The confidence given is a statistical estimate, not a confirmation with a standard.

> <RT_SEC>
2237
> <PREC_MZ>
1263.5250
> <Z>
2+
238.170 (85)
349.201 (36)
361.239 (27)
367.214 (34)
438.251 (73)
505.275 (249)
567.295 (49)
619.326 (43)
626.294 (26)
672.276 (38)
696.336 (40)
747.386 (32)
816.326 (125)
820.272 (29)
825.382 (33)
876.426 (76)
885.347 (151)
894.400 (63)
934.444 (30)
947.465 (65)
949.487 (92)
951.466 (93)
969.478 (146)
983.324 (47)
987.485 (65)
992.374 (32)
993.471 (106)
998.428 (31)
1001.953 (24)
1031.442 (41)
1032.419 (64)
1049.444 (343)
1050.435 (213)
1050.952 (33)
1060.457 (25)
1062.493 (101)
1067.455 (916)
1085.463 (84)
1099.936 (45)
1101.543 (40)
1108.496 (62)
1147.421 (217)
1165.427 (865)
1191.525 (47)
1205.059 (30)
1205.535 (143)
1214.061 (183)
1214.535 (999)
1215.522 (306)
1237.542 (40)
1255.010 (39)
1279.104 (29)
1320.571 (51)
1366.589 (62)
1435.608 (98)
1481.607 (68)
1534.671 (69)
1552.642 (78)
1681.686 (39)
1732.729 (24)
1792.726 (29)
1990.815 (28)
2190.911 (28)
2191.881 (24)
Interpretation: K[Label:2H(4)]VEEEQEADEEDVS[Phospho]EEEAESK[Label:2H(4)] 99%
Modifications: a SILAC label on K1, phosphorylation on S14 and a SILAC label on K21
Molecular formula: C97H145[2H]8N24O52P
Calculated mass: 2525.0305 Da
Precursor error: +1.9 ppm
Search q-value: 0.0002
Protein: Thioredoxin-related transmembrane protein 1 (TMX1, Q9H3N1)
Organism: Homo sapiens
Measured neutral mass: 2525.035 Da
Order not shown by the fragments: K1-E3, S20-K21
Assignments: 238.170 [y2], 349.201 [y3-H2O], 361.239 [b3], 367.214 [y3], 438.251 [y4], 567.295 [y5], 619.326 [b5], 696.336 [y6], 747.386 [b6], 825.382 [y7], 876.426 [b7], 894.400 [y8-H3PO4], 947.465 [b8], 992.374 [y8], 993.471 [y9-H3PO4], 1031.442 [b18-H3PO4^2+], 1062.493 [b9], 1108.496 [y10-H3PO4], 1191.525 [b10], 1214.535 [prec-H3PO4^2+], 1237.542 [y11-H3PO4], 1255.010 [prec-NH3^2+], 1320.571 [b11], 1366.589 [y12-H3PO4], 1435.608 [b12], 1481.607 [y13-H3PO4], 1534.671 [b13], 1552.642 [y14-H3PO4], 1681.686 [y15-H3PO4], 1732.729 [b15-H3PO4], 1990.815 [b17-H3PO4], 2190.911 [b19-H3PO4]

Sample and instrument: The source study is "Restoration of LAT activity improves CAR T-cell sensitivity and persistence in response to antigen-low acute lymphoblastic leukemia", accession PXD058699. Sample species: Homo sapiens. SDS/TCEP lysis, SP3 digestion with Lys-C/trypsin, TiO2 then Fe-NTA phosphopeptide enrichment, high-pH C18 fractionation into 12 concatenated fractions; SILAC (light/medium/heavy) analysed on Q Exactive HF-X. Recorded for this sample: strain: Jurkat (CD22BBz CAR clone) co-incubated with NALM6; material: cells; time: 15 min co-incubation; extract: phosphopeptides (TiO2 and Fe-NTA enrichment); fraction: high pH fraction 6. Cleavage enzyme: trypsin. Fragment spectra were generated by HCD and measured on Q Exactive HF-X.